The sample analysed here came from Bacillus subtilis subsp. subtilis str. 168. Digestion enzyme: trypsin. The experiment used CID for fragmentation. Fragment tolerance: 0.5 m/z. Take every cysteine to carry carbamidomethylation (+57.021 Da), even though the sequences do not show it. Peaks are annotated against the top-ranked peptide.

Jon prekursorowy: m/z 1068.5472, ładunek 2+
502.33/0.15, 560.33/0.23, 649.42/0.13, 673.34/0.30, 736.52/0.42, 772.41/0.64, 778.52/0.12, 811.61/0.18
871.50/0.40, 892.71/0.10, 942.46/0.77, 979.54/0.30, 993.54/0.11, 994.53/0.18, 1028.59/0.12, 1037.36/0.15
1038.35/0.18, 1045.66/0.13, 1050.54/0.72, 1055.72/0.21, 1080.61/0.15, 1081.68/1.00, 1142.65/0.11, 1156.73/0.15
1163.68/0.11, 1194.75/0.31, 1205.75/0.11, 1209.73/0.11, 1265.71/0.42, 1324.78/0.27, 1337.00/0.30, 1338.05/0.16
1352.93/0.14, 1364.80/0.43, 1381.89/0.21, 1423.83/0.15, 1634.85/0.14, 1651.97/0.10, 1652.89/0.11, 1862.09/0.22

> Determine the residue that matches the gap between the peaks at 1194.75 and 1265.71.
Difference 70.96, in line with alanine (A) (residue mass 71.04).

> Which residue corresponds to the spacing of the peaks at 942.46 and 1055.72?
Spacing 113.26 -> leucine or isoleucine (L/I), residue mass 113.08.

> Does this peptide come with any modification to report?
Yes. What should be reported: cyclisation to pyroglutamate on the N-terminus.

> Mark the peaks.
- 1081.68: y9
- 942.46: b9
- 772.41: b7
- 1364.80: y12
- 1265.71: y11
- 871.50: b8
- 1194.75: y10
- 673.34: b6
- 560.33: b5
- 1862.09: b17
- 1055.72: b10
- 994.53: y8
- 502.33: y4
- 1634.85: b15
- 649.42: y5
- 778.52: y6
- 1142.65: b11

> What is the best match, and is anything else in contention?
#1 (-17.03)-QLGDYLVVAISTDEFNLQK (99%)

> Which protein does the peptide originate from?
Glycerol-3-phosphate cytidylyltransferase (tagD, P27623), residues 26 to 44.

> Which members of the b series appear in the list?
b5, b6, b7, b8, b9, b10, b11, b15 and b17.

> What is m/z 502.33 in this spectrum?
At m/z 502.33 the ion is y4, which denotes the last 4 residues (NLQK), charge 1+.